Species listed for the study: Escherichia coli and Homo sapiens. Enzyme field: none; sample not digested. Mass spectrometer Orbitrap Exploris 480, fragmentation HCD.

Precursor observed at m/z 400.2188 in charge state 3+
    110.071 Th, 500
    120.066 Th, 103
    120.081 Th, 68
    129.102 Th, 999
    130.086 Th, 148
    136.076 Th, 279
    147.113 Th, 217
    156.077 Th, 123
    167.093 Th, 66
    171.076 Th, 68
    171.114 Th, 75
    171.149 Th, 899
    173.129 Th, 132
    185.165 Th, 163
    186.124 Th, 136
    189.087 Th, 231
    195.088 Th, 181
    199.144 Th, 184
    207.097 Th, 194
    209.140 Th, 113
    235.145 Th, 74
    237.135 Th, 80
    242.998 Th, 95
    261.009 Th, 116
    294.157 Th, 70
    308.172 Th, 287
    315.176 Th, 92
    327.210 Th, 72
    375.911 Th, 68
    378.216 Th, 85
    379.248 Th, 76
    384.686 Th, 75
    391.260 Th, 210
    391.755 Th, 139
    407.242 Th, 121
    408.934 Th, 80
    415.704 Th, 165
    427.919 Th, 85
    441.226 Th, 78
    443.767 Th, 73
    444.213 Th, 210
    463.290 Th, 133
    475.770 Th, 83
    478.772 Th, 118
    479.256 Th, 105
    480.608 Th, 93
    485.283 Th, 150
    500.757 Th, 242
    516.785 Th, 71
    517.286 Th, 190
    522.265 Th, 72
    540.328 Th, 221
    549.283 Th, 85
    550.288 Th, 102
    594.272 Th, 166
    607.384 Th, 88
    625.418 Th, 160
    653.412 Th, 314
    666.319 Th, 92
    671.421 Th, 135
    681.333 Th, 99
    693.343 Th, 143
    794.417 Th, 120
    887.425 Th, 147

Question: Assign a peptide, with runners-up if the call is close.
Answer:
- VVIGHVDSGKST | 0.99

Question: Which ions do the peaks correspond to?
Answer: 120.066 -> y1; 207.097 -> y2; 594.272 -> y6; 693.343 -> y7; 415.704 -> y8++; 887.425 -> y9; 444.213 -> y9++; 500.757 -> y10++; 550.288 -> y11++; 199.144 -> b2; 189.087 -> y2-H2O; 171.149 -> a2; 294.157 -> internal GHV; 308.172 -> internal IGH; 407.242 -> internal VIGH; 110.071 -> imm(H)